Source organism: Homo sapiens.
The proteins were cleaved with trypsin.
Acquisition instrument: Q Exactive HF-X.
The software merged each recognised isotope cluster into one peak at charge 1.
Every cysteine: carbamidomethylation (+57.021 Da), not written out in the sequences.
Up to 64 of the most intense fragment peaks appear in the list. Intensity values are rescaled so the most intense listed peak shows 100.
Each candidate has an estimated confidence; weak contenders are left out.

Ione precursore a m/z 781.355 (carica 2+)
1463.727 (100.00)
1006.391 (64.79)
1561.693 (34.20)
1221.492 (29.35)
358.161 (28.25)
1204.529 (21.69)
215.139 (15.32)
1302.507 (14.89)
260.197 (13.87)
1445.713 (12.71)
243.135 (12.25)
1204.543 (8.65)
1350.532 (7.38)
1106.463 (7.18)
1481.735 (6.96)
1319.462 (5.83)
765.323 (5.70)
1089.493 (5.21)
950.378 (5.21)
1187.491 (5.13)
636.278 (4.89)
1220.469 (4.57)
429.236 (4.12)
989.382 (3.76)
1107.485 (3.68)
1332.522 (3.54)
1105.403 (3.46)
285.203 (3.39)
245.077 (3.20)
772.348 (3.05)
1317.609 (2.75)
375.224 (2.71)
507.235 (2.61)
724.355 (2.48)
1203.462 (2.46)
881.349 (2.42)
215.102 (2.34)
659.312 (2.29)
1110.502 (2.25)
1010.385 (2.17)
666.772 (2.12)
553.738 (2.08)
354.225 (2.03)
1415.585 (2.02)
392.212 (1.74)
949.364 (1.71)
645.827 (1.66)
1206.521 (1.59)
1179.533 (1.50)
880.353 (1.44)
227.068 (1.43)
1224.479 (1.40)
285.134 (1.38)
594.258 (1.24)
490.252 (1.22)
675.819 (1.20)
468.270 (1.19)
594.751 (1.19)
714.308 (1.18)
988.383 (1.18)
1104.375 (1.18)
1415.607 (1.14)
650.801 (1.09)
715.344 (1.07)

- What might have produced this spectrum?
  RKS(ph)NFSNSADDIK
Conf.: fairly confident

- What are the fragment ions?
  1561.693 prec | 1204.529 b11-H3PO4 | 1302.507 b11 | 260.197 y2 | 1089.493 b10-H3PO4 | 1187.491 b10 | 285.203 b2 | 772.348 prec-H2O^2+ | 1317.609 b12-H3PO4 | 375.224 y3 | 659.312 b12-H3PO4^2+ | 1110.502 y10 | 354.225 b3-H3PO4 | 1415.585 b12 | 1179.533 y11-H3PO4 | 594.258 b10^2+ | 490.252 y4 | 468.270 b4-H3PO4

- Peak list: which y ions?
  y2, y3, y4 and y10.

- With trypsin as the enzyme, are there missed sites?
  Yes, 2: after R1 and K2.

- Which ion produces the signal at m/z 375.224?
  mz=375.224; ion=y3; description=the last 3 residues (DIK), charge 1+

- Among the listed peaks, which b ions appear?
  b2, b10, b11 and b12.